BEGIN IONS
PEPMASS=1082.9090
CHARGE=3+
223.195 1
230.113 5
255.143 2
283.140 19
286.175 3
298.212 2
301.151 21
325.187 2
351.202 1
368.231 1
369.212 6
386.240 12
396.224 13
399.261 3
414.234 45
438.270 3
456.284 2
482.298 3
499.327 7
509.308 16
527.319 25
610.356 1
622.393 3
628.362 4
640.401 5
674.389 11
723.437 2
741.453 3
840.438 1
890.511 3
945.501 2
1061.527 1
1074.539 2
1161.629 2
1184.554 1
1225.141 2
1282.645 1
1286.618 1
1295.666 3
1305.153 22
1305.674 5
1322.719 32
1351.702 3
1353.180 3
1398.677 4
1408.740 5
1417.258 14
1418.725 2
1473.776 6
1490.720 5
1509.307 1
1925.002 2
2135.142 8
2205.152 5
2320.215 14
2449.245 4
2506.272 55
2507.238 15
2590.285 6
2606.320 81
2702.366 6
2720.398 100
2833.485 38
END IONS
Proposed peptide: GATALIITGENAGNVGKIEDFREGLFSLPTR
Probability: 90%
Molecular formula: C143H232N40O46; Intensity explained: 72%; Cleavages seen: 12 of 30; From protein: Small ribosomal subunit protein eS4 (rps4e, A0A060HNA0); Position in protein: 177-207; Organism: Nitrososphaera viennensis
Peak identities: 2720.398 is y(25), 2506.272 is y(23), 414.234 is b(5), 2833.485 is y(26), 1322.719 is y(11), 527.319 is b(6), 301.151 is b(4), 283.140 is b(4)-H2O, 509.308 is b(6)-H2O, 1417.258 is y(26)++, 2320.215 is y(21), 396.224 is b(5)-H2O, 386.240 is a(5), 2135.142 is y(19), 499.327 is a(6), 1473.776 is y(27)++, 2702.366 is y(25)-H2O, 2590.285 is y(24)-NH3, 230.113 is b(3), 640.401 is b(7), 1408.740 is y(26)-NH3++, 2449.245 is y(22), 286.175 is int. TAL, 622.393 is b(7)-H2O, 399.261 is int. TALI, 741.453 is b(8), 1351.702 is y(25)-H2O++, 1295.666 is y(24)-NH3++, 890.511 is y(8), 1925.002 is b(20), 1225.141 is y(22)++, 723.437 is b(8)-H2O, 298.212 is int. ALI, 840.438 is y(14)++, 1509.307 is y(28)++

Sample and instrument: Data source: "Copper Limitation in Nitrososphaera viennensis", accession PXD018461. The analysed material came from Nitrososphaera viennensis EN76. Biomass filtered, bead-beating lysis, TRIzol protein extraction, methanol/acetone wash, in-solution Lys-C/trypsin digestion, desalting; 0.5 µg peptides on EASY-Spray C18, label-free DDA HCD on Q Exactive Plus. Conditions of this sample: strain: EN76; material: cells; treatment: copper limitation (TETA chelator); time: 13 days; extract: TRIzol protein extract. The proteins were cleaved with trypsin. Instrument for these spectra: Q Exactive Plus. The software merged each recognised isotope cluster into one peak at charge 1.